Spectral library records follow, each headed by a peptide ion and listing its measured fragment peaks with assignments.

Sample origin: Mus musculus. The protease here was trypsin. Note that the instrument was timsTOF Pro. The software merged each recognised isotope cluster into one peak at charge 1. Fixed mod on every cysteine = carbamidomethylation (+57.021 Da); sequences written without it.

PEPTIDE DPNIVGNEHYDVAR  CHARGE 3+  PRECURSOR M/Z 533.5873
214.160 [8]
222.087 [8]
225.171 [7]
271.139 [6] = int VGN
319.142 [6]
345.225 [7] = y3
350.149 [9]
355.195 [7]
358.110 [8]
361.181 [7]
377.178 [13]
381.140 [9]
393.161 [8]
400.136 [10]
410.184 [6]
412.164 [7]
435.222 [6]
443.229 [5] = y4-NH3
450.703 [7]
455.194 [6]
461.260 [10]
483.704 [13]
493.718 [8] = y8-NH3++
502.236 [7] = y8++
502.722 [10]
509.246 [8]
516.237 [10]
521.740 [34] = y9-H2O++
527.918 [9] = prec-NH3+++
579.266 [9] = b6-NH3
606.293 [8] = y5-NH3
610.257 [7]
619.258 [7] = b11-NH3++
622.335 [9]
623.312 [84] = y5
630.342 [7]
633.300 [6]
636.283 [7]
642.320 [7]
676.789 [7]
700.309 [5]
702.222 [5]
718.258 [5]
733.234 [4]
754.448 [6]
759.322 [6]
760.371 [53] = y6
763.267 [6]
805.350 [9]
871.381 [5]
889.415 [6] = y7
890.428 [9]
901.501 [5]
908.374 [5]
914.415 [4]
986.435 [7] = y8-NH3
994.457 [7]
1003.453 [9] = y8
1041.554 [4]
1043.453 [16] = y9-NH3
1060.482 [100] = y9
1071.457 [5]
1159.542 [99] = y10
1446.669 [10]
Estimated probability: 99%